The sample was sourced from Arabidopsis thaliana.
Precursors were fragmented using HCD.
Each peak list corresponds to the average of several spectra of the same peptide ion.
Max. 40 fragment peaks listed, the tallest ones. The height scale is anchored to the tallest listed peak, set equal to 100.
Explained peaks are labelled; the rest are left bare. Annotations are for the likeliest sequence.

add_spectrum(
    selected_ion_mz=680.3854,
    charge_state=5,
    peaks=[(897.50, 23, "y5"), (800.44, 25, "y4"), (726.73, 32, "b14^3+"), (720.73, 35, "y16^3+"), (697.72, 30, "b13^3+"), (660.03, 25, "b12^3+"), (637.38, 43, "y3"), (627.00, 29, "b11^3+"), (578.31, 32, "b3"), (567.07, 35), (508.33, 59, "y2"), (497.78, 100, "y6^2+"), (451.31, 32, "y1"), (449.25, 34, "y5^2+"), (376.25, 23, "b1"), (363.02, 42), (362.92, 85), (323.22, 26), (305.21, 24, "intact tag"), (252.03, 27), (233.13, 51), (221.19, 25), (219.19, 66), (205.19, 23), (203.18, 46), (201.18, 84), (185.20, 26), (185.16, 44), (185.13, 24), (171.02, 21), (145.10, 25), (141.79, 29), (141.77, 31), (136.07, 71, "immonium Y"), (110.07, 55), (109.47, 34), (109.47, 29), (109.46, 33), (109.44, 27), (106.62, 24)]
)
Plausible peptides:
1. (+304.21)-ASDLDK(+304.21)EERPEVLSLIPPYEGK(+304.21) (70%)
2. (+304.21)-ASDLDK(+304.21)EERPEVLSLLPPYEGK(+304.21) (30%)
These differ only by I and L, which have the same mass.